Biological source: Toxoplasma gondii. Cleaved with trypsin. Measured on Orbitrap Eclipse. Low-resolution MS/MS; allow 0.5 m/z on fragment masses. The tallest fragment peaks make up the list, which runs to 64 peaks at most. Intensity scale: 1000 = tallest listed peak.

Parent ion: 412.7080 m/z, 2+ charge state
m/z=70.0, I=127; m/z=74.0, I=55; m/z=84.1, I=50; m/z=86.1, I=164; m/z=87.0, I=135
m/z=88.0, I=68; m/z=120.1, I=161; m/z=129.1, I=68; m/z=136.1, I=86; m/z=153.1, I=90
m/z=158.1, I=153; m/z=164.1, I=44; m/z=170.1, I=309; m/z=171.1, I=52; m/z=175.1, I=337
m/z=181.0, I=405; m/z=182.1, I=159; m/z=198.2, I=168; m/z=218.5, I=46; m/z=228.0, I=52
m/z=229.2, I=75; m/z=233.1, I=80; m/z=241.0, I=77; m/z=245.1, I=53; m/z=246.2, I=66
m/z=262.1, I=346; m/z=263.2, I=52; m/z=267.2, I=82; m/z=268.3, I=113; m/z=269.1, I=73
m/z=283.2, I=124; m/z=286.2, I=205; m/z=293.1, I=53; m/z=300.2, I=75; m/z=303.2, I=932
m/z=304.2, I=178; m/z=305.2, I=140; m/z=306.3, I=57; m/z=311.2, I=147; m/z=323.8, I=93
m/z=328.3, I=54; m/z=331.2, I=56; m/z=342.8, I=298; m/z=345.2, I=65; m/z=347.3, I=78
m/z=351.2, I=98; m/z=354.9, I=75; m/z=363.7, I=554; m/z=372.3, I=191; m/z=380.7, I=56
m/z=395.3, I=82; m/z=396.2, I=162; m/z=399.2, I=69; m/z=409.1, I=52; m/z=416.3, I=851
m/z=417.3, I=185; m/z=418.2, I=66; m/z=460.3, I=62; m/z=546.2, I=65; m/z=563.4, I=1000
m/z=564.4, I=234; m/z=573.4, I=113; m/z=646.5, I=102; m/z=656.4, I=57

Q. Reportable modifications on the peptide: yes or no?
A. Yes. To be listed: oxidation on M2.

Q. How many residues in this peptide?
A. The peptide has 7 residues.

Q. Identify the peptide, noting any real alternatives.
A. NM(+15.99)FIGAR (99%)

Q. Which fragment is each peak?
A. y5 at 563.4; y3 at 303.2; y4 at 416.3; b2 at 262.1; y1 at 175.1; y5 iso1 at 564.4; y3-NH3 at 286.2; y4 iso1 at 417.3; Imm-L/I at 86.1; Imm-F at 120.1; y1-NH3 at 158.1; y2-NH3 at 229.2; y4-NH3 at 399.2; y2 at 246.2; b2-NH3 at 245.1; b3 at 409.1